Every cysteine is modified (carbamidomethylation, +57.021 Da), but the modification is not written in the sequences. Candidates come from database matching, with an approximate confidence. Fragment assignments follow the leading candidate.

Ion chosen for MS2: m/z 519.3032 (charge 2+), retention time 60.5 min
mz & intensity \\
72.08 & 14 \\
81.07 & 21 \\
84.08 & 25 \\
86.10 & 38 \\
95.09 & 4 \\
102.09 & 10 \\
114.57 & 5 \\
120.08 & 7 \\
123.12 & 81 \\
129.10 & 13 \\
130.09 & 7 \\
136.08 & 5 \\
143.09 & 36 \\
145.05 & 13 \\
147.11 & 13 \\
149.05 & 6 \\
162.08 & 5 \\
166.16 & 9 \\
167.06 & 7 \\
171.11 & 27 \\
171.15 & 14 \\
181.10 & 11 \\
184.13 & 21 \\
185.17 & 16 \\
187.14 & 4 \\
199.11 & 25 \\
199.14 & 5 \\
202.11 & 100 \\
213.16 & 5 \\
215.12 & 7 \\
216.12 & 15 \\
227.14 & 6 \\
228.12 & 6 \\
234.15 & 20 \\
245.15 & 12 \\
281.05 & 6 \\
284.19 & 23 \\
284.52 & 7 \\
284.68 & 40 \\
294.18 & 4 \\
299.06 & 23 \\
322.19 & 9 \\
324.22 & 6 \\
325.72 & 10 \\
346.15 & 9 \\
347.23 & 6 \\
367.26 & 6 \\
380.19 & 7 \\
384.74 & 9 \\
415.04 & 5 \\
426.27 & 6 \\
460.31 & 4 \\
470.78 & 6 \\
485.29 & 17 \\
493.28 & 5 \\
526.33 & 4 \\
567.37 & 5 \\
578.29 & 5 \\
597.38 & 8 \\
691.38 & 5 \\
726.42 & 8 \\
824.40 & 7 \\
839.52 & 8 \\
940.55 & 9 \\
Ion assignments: {"immonium K-NH3": 84.08, "immonium L/I": 86.10, "y1-H2O": 129.10, "y1-NH3": 130.09, "y1": 147.11, "a2": 171.11, "b2-H2O": 181.10, "b2": 199.11, "y2": 234.15, "b3-H2O": 294.18, "y3": 347.23, "internal IEH": 380.19, "y4": 460.31, "y8++": 470.78, "internal IEHL": 493.28, "b5": 578.29, "y5": 597.38, "b6": 691.38, "y6": 726.42, "y8": 940.55}
Top hit: PTIEHLLSK (confidence 99%)
Share of listed intensity explained: 28%
Bonds covered: 8 of 8
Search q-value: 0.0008
Source protein: Phosphoglycerate kinase (Esi_0151_0005, D8LFP9)
Location: 89-97
Species: Ectocarpus siliculosus
Precursor neutral mass: 1036.592 Da
Specificity: one end was not made by the enzyme
Order not shown by the fragments: none

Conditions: Sample organism: Ectocarpus siliculosus. Conditions of this sample: strain: Ec32; material: histones from isolated nuclei; extract: acid-extracted histones, SDS-PAGE gel band, protease digest. Proteins were cut into peptides with trypsin. These are HCD spectra acquired on Q Exactive HF-X.